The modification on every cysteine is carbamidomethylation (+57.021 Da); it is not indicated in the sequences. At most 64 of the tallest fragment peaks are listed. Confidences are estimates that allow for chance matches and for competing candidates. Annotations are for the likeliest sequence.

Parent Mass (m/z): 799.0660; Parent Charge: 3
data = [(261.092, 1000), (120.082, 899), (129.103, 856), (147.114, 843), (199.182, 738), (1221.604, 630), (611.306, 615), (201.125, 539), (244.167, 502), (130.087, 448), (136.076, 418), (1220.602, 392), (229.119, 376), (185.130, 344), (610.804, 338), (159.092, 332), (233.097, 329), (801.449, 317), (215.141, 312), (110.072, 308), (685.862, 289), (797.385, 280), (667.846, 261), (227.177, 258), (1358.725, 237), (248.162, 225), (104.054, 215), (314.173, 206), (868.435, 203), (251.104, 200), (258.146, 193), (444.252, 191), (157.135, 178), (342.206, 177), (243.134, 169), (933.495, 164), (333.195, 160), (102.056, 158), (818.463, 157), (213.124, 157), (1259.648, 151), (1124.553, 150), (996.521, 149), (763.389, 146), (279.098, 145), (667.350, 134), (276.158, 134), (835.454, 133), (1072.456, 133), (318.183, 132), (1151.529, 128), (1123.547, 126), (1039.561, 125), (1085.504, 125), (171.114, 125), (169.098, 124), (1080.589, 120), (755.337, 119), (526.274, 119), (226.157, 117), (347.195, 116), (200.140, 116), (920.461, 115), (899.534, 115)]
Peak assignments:
147.114  y1
248.162  y2
526.274  y4
755.337  y6
868.435  y7
996.521  y8
227.177  b2
342.206  b3
129.103  y1-H2O
130.087  y1-NH3
797.385  y13-H2O 2+
199.182  a2
102.056  imm. E
104.054  imm. M
120.082  imm. F
Possible sequences:
1. LLDTNNLDEEEIKLNDFMTK (confidence 0.90)
Mods: none
Molecular formula: C103H167N25O38S
Calculated mass: 2394.1625 Da
Error: +5.7 ppm
Explained intensity: 32%
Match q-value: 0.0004
Protein match: Ras GTPase activating protein (IRA2, A0A1D8PFE8)
Location: 1582-1601
Residues whose order the peaks leave open: T4-I12, N15-D16, F17-M18

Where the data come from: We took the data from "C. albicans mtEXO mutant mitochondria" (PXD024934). Organism: Candida albicans. Experimental condition: material: isolated mitochondria; extract: FASP trypsin digest. Proteolysis was carried out with trypsin. The fragmentation method was HCD, and the measurements were made on LTQ Orbitrap Elite.